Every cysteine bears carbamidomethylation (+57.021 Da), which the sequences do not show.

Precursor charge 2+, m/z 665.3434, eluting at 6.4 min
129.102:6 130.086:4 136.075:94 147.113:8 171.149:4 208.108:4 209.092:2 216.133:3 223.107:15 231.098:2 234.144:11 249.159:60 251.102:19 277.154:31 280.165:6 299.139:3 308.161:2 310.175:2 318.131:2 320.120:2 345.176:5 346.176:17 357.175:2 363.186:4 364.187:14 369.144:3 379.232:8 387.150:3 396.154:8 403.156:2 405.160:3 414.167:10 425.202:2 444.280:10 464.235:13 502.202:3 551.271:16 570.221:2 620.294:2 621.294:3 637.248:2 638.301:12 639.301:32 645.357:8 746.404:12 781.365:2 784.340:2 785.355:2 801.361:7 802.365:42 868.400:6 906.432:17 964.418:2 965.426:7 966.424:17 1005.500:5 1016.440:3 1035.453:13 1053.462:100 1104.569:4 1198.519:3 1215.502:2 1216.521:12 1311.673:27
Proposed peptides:
* QPVVCTGGSPSIK | 0.95
Mods: only the fixed ones
Chemical formula: C56H96N16O19S
Calculated monoisotopic mass: 1328.6758 Da
Share of listed intensity explained: 28%
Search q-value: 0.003
Peaks accounted for:
y1-18 129.102
y1-17 130.086
y1 147.113
b2-18 208.108
b2-17 209.092
b3-17 308.161
y4 444.280
y7 645.357
y8 746.404
b8-18 781.365
b9-18 868.400
y9 906.432
b10-17 966.424
y10 1005.500
b11-17 1053.462
y11 1104.569

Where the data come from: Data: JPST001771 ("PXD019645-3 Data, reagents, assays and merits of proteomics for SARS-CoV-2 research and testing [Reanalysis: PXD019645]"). The sample: material: cells. Proteins were proteolysed with trypsin. The spectra were recorded on Orbitrap Fusion Lumos.